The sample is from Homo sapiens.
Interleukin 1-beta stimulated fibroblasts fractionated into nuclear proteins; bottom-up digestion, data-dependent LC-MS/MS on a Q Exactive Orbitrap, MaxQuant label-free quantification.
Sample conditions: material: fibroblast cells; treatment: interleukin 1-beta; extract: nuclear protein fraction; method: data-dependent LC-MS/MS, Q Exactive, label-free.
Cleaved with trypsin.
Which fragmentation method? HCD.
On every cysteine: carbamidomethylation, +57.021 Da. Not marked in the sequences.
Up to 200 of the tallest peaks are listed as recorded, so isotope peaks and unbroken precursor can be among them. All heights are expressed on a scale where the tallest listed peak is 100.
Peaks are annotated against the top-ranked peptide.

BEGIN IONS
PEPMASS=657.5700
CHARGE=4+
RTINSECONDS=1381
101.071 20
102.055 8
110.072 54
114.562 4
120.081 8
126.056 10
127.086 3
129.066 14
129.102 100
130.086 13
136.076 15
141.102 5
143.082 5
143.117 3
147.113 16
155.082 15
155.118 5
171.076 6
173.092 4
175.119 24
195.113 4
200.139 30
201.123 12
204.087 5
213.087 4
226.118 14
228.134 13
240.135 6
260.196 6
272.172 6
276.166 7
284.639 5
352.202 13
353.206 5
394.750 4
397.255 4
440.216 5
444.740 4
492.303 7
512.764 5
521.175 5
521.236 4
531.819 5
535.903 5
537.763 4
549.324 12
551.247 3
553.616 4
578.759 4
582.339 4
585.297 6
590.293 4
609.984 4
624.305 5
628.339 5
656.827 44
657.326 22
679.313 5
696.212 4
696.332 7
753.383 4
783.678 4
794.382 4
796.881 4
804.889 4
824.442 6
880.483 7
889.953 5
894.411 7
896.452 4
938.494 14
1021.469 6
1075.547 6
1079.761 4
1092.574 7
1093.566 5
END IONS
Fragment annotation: immonium Q (101.07), a1 (102.06), immonium H (110.07), immonium F (120.08), y1-18 (129.10), y1-17 (130.09), y1 (147.11), a2 (173.09), y2 (260.20), b5-18(2+) (284.64), y3 (397.26), b4-18 (440.22), y5 (582.34), b6-18 (696.33), y8 (938.49), y17(2+) (1021.47), y9 (1075.55)
Match: EAKEQQASM[+15.9949]EEKFHNELNAHIK
Confidence: fairly confident
Competing matches: nothing close
Modified residues: oxidation on M9
Molecular formula: C111H175N33O39S
Monoisotopic mass: 2626.2446 Da
Precursor error: +2.4 ppm
Matched intensity: 38%
Backbone bonds with an ion: 7 of 21
Protein: Nucleoprotein TPR (TPR, P12270)
Species: Homo sapiens
Residues the ladder does not order: E1-Q5, Q6-F13, N15-L17, N18-A19